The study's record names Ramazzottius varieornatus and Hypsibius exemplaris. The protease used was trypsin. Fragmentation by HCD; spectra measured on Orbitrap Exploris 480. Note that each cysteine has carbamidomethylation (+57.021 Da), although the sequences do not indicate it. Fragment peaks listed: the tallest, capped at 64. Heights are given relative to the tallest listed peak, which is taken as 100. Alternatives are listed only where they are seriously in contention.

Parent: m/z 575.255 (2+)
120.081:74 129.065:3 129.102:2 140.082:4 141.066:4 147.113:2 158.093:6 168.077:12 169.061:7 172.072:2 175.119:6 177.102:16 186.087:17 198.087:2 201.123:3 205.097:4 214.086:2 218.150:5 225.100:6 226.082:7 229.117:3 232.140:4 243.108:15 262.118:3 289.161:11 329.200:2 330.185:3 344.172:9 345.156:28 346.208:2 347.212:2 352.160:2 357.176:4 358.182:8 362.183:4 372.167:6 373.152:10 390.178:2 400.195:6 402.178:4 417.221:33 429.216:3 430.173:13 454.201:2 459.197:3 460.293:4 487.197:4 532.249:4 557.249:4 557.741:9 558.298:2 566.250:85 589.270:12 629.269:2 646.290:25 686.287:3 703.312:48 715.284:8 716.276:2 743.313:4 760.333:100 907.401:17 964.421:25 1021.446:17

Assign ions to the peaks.
175.119 = y1 | 232.140 = y2 | 289.161 = y3 | 417.221 = y4 | 532.249 = y5 | 589.270 = y6 | 646.290 = y7 | 703.312 = y8 | 352.160 = y8++ | 760.333 = y9 | 907.401 = y10 | 454.201 = y10++ | 964.421 = y11 | 1021.446 = y12 | 186.087 = b2 | 243.108 = b3 | 390.178 = b4 | 400.195 = y4-NH3 | 629.269 = y7-NH3 | 686.287 = y8-NH3 | 743.313 = y9-NH3 | 168.077 = b2-H2O | 169.061 = b2-NH3 | 225.100 = b3-H2O | 226.082 = b3-NH3 | 372.167 = b4-H2O | 373.152 = b4-NH3 | 430.173 = b5-NH3 | 487.197 = b6-NH3 | 715.284 = b9-H2O | 158.093 = a2 | 362.183 = a4 | 566.250 = precursor-H2O++ | 172.072 = int GGG | 177.102 = int GF-CO | 205.097 = int GF | 262.118 = int GGF | 120.081 = Imm-F

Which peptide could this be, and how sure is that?
QGGFGGGGDQGGR
Probability correct: 0.99

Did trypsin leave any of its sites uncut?
No missed sites.

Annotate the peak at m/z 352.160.
That peak, m/z 352.160, is y8++: the last 8 residues (GGGDQGGR), charge 2+.